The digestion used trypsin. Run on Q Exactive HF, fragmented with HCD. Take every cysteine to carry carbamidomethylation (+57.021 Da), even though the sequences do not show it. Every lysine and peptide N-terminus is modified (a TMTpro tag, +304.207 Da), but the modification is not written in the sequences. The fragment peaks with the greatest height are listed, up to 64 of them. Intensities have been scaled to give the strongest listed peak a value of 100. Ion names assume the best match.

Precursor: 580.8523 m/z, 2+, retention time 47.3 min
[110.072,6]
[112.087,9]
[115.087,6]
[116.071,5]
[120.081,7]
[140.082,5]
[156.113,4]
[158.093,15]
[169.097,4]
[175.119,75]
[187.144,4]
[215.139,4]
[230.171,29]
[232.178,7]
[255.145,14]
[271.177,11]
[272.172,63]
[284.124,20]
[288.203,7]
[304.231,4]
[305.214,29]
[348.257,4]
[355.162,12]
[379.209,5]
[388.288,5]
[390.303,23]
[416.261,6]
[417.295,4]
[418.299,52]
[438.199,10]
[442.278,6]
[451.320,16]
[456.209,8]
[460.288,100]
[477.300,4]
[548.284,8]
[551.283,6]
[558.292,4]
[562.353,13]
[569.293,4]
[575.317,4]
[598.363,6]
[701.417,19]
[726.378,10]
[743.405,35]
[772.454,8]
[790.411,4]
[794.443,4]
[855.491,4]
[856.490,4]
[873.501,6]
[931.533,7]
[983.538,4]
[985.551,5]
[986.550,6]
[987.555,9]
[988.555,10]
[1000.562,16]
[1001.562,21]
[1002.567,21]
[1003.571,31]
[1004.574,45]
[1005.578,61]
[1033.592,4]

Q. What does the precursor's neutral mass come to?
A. Multiplying (m/z − 1.00728) by 2 gives a neutral mass of 1159.690 Da.

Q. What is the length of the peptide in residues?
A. Residue count: 8.

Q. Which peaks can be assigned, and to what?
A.
175.119,y1
288.203,y2
460.288,y4
575.317,y5
743.405,y7
418.299,b1
701.417,b4
772.454,b5
873.501,b6
158.093,y1-17
271.177,y2-17
442.278,y4-18
558.292,y5-17
726.378,y7-17
855.491,b6-18
390.303,a1
284.124,internal PAD
355.162,internal PADA
456.209,internal PADAT
569.293,internal PADATL
112.087,immonium R-17
305.214,whole tag

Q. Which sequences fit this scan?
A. {"LPADATLR": "99%"}

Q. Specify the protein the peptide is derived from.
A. Ubiquinol oxidase 1a, mitochondrial (AOX1A, Q39219), residues 307 to 314 (not unique: other genes encoding it, 1).

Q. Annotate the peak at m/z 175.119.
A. The ion at m/z 175.119 is y1, corresponding to the last residue (R), charge 1+.